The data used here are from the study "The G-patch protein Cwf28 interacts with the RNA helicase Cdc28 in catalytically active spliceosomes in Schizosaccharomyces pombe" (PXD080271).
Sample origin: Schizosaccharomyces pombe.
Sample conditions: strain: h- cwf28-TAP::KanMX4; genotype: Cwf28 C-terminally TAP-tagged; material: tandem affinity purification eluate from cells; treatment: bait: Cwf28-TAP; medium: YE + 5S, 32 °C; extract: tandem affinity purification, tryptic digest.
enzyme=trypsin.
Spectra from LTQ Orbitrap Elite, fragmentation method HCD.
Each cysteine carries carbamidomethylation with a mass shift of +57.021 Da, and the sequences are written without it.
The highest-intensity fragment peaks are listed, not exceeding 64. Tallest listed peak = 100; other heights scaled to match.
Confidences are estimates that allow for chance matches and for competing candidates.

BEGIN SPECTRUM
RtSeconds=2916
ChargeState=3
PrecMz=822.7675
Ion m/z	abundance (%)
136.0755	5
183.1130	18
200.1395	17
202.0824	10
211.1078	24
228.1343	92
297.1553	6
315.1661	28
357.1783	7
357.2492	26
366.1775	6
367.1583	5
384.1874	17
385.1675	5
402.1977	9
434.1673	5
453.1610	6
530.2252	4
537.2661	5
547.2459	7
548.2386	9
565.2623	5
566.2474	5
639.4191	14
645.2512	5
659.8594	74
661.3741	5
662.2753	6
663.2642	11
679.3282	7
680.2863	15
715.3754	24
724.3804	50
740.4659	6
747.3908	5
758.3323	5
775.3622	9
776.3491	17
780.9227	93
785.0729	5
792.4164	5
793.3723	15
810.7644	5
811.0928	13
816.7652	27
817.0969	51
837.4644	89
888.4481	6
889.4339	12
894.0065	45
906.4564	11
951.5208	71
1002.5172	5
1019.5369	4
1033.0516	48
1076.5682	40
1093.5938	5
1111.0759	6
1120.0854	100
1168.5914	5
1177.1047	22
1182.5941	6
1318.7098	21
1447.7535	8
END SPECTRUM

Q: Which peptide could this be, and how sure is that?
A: LNSSYDLLIEPQSHETPGKPLK
Posterior probability: 99%

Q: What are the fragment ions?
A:
* 136.0755 = Y immonium
* 200.1395 = a2
* 202.0824 = internal NS
* 211.1078 = b2-NH3
* 228.1343 = b2
* 297.1553 = b3-H2O
* 315.1661 = b3
* 357.2492 = y3
* 384.1874 = b4-H2O
* 385.1675 = b4-NH3
* 402.1977 = b4
* 453.1610 = internal SSYD
* 537.2661 = a5
* 547.2459 = b5-H2O
* 548.2386 = b5-NH3
* 565.2623 = b5
* 639.4191 = y6
* 659.8594 = y12++
* 662.2753 = b6-H2O
* 663.2642 = b6-NH3
* 680.2863 = b6
* 715.3754 = y13-H2O++
* 724.3804 = y13++
* 740.4659 = y7
* 775.3622 = b7-H2O
* 776.3491 = b7-NH3
* 780.9227 = y14++
* 785.0729 = y21+++
* 793.3723 = b7
* 816.7652 = prec-H2O+++
* 817.0969 = prec-NH3+++
* 837.4644 = y15++
* 888.4481 = b8-H2O
* 889.4339 = b8-NH3
* 894.0065 = y16++
* 906.4564 = b8
* 951.5208 = y17++
* 1002.5172 = b9-NH3
* 1019.5369 = b9
* 1033.0516 = y18++
* 1076.5682 = y19++
* 1093.5938 = y10
* 1111.0759 = y20-H2O++
* 1120.0854 = y20++
* 1168.5914 = y21-NH3++
* 1177.1047 = y21++
* 1318.7098 = y12
* 1447.7535 = y13